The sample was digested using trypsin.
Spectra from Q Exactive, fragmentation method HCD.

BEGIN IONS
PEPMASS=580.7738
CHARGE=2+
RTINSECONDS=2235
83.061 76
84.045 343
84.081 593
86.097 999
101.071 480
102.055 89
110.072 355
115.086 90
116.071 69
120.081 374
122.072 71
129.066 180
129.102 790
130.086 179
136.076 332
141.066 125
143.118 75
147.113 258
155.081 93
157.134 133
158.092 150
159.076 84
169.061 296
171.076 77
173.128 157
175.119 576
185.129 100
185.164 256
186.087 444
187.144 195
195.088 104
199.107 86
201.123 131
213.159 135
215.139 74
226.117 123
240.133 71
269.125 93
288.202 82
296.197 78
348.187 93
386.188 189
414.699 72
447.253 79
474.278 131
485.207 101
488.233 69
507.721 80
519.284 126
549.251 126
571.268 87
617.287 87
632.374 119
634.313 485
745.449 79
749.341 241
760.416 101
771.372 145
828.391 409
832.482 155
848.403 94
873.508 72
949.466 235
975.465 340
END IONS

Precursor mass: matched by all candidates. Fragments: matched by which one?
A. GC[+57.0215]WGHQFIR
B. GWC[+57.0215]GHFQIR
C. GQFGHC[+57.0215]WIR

Option C, GQFGHC[+57.0215]WIR.

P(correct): 0.99
Fragment assignments: 175.119 -> y1 +R | 288.202 -> y2 +I | 474.278 -> y3 +W | 634.313 -> y4 +C[+57.0215] | 771.372 -> y5 +H | 386.188 -> y5++ | 828.391 -> y6 +G | 414.699 -> y6++ | 975.465 -> y7 +F | 488.233 -> y7++ | 186.087 -> b2 +GQ | 617.287 -> y4-NH3 | 169.061 -> b2-NH3 | 485.207 -> b8-NH3++ | 158.092 -> a2 | 195.088 -> GH internal | 84.045 -> imm. Q-NH3 | 86.097 -> imm. L/I | 101.071 -> imm. Q | 110.072 -> imm. H | 120.081 -> imm. F